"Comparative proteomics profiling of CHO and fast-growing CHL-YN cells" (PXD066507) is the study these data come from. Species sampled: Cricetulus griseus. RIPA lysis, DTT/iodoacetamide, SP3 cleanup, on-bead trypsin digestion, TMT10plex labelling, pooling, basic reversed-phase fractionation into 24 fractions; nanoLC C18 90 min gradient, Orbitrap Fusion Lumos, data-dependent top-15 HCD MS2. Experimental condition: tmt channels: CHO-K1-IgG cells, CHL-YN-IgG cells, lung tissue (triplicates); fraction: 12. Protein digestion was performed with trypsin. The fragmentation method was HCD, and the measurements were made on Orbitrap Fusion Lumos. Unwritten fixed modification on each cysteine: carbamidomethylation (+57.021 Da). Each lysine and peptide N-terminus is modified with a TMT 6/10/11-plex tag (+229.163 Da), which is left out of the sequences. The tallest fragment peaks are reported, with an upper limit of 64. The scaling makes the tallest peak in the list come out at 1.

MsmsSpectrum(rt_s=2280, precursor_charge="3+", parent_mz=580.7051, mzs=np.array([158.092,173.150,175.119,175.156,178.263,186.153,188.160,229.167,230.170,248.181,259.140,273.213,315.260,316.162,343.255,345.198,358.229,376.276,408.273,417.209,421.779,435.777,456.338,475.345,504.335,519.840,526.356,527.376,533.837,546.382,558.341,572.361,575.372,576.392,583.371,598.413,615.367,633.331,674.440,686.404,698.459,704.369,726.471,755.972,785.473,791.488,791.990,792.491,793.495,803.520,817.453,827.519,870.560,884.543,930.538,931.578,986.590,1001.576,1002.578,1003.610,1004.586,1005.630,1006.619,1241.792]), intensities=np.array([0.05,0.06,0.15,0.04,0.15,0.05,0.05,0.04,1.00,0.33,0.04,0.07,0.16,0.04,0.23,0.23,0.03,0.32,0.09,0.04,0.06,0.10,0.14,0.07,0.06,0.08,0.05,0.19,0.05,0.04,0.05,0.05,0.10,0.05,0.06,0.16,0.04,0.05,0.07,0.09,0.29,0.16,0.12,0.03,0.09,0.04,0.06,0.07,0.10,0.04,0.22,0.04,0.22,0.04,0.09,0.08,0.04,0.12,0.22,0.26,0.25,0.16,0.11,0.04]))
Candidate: DPAKPVVAQK
Probability: 99%
PTMs: only the fixed ones
Calculated mass: 1739.0914 Da
Explained intensity: 34%
Bonds covered: 6 of 9
Neutral mass: 1739.093 Da
Peak labels: 230.170 -> intact tag; 345.198 -> b1; 376.276 -> y1; 435.777 -> b4²⁺; 504.335 -> y2; 526.356 -> int. PAK; 533.837 -> b6²⁺; 558.341 -> y3-NH3; 575.372 -> y3; 583.371 -> b7²⁺; 674.440 -> y4; 698.459 -> y9²⁺; 870.560 -> p²⁺
Probably mixed in: LIAAQTGTR/2 at m/z 580.35, with 175.119 -> y1; 456.338 -> b2; 527.376 -> b3; 598.413 -> b4; 633.331 -> y6; 704.369 -> y7; 726.471 -> b5; 817.453 -> y8; 827.519 -> b6; 884.543 -> b7